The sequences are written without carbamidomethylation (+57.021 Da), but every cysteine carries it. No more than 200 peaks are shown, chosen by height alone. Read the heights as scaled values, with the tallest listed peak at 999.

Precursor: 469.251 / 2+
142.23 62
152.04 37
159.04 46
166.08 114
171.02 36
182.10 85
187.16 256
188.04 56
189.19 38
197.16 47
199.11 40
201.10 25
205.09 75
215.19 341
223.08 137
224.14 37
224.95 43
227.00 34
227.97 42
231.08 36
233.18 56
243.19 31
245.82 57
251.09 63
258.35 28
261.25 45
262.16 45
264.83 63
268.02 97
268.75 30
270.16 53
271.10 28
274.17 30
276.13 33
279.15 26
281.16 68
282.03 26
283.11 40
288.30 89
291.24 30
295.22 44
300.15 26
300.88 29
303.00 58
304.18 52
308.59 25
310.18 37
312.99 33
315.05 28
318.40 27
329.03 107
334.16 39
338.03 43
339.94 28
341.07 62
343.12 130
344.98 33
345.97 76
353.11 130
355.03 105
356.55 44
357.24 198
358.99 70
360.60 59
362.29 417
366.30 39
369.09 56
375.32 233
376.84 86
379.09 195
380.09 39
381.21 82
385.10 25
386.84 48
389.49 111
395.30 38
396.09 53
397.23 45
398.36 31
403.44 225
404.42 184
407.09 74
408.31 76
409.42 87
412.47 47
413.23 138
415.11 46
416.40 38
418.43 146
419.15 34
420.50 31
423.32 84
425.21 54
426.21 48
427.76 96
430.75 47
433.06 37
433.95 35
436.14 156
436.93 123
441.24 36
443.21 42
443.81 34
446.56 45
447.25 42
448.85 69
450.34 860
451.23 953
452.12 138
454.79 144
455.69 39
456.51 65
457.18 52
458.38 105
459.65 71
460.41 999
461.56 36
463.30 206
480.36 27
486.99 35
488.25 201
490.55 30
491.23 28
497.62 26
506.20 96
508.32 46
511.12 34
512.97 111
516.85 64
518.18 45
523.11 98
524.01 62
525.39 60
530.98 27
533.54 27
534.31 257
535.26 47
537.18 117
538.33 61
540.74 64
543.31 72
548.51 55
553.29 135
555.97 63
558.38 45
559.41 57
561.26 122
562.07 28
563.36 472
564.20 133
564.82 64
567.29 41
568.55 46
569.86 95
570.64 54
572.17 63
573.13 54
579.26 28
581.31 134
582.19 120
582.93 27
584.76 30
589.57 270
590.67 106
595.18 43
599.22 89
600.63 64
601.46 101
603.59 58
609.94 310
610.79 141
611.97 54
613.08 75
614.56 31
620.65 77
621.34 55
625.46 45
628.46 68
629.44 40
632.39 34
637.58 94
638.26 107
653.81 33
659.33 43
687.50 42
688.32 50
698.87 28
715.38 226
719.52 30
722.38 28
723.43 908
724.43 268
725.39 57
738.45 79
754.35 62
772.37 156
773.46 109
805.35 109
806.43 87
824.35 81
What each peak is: 166.08 is y1 | 223.08 is y2 | 379.09 is y3 | 450.34 is y4 | 563.36 is y5 | 723.43 is y6 | 362.29 is y6^2+ | 824.35 is y7 | 215.19 is b2 | 375.32 is b3 | 488.25 is b4 | 559.41 is b5 | 715.38 is b6 | 772.37 is b7 | 197.16 is b2-H2O | 357.24 is b3-H2O | 187.16 is a2 | 460.41 is precursor-H2O^2+ | 380.09 is y3 isotope | 564.20 is y5 isotope | 724.43 is y6 isotope
Suggested sequence: LTCLARGF (prob. 99%)
PTMs: only the fixed ones
Molecular formula: C41H68N12O11S
Intensity explained: 33%
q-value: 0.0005
Precursor neutral mass: 936.487 Da
Termini: one end was not made by the enzyme
Order taken from the database: none

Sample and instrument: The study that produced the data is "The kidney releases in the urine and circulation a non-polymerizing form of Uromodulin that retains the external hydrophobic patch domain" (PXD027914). The material is from Homo sapiens. Digested with chymotrypsin. Fragmentation = CID. Fragment m/z values are accurate only to about 0.5.